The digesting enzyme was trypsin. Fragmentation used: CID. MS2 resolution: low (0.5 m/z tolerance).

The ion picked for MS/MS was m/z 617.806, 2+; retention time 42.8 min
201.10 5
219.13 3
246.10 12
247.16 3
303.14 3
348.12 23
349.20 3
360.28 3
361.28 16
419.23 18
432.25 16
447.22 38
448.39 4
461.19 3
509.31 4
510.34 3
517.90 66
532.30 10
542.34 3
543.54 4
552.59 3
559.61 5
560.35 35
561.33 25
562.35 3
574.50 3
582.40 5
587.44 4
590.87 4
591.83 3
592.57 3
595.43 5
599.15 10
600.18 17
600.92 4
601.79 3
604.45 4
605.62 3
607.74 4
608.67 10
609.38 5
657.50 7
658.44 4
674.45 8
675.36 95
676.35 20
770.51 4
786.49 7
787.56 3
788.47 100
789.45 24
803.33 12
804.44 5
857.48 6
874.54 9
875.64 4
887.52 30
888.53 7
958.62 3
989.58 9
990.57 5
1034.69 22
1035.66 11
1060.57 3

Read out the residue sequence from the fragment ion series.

Precursor m/z 617.806, charge 2+, neutral mass 1233.597 Da.

y-ion ladder, read starting at the C-terminus, from H2O plus a proton (19.018):
y2 246.10: +227.08 = a gap that could be A + R, or K/Q + V, or L/I + N
y3 361.28: +115.18 = D
y4 432.25: +70.97 = A
y5 561.33: +129.08 = E
y6 675.36: +114.03 = N
y7 788.47: +113.11 = L/I
y8 887.52: +99.05 = V
y9 1034.69: +147.17 = F
How far from the last y ion to MH+? 199.91 = a gap that could be A + E, or C + P, or L/I + S, or T + V

Series: b; read from: N-terminus; start: a proton (1.007):
b2 201.10: +200.09 = a gap that could be A + E, or C + P, or L/I + S, or T + V
b3 348.12: +147.02 = F
b4 447.22: +99.10 = V
b5 560.35: +113.13 = L/I
b6 674.45: +114.10 = N
b7 803.33: +128.88 = E
b8 874.54: +71.21 = A
b9 989.58: +115.04 = D
b10 1060.57: +70.99 = A
From the end of the b ladder to the whole peptide (MH+, less water): 156.02 = R

Putting the steps together: [gap 200.09]FVLNEADAR. This is not a full sequence. Read L as L or I.

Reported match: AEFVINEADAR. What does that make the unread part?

Gap 200.09 -> AE (200.080)
Total: 1233.599 Da calculated, 1233.597 Da from the precursor.

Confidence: 99%
Ion assignments:
246.10 → y2
361.28 → y3
432.25 → y4
561.33 → y5
675.36 → y6
788.47 → y7
887.52 → y8
1034.69 → y9
517.90 → y9²⁺
582.40 → y10²⁺
201.10 → b2
348.12 → b3
447.22 → b4
560.35 → b5
674.45 → b6
803.33 → b7
874.54 → b8
989.58 → b9
1060.57 → b10
770.51 → y7-H2O
542.34 → b5-H2O
786.49 → b7-NH3
857.48 → b8-NH3
419.23 → a4
608.67 → precursor-H2O²⁺
448.39 → b4+i
562.35 → y5+i
676.35 → y6+i
787.56 → b7-NH3+i
789.45 → y7+i
804.44 → b7+i
875.64 → b8+i
888.53 → y8+i
990.57 → b9+i
1035.66 → y9+i